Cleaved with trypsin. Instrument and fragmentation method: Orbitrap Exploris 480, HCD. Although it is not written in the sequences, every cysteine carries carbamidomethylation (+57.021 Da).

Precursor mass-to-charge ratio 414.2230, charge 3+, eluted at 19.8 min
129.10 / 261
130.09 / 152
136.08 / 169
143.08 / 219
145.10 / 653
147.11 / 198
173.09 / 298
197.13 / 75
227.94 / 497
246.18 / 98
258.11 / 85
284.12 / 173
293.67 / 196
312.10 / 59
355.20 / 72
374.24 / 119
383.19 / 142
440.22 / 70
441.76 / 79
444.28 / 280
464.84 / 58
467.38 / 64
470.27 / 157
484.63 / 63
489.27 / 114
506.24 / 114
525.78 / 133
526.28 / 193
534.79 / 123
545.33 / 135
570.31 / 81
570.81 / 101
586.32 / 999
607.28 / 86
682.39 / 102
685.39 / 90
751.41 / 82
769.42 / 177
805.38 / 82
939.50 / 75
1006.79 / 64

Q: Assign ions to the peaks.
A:
a2	145.10
b2	173.09
y4	444.28
y1-H2O	129.10
y1	147.11
y10-NH3++	526.28
y7	769.42
b3-H2O	284.12
y9++	470.27
y1-NH3	130.09
y5	545.33
y10-H2O++	525.78
y10++	534.79
y6	682.39
y11++ iso1	570.81
y2	246.18
internal AEG	258.11
y7-H2O	751.41
y11++	570.31
y8++	441.76

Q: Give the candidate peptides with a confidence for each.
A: TAEGLSHTPTVK
Chance of being right: 99%
Probable second peptide in the scan: AAVPDAVGK (2+), giving b2 143.08, y4 374.24, y5 489.27, y6 586.32, y7 685.39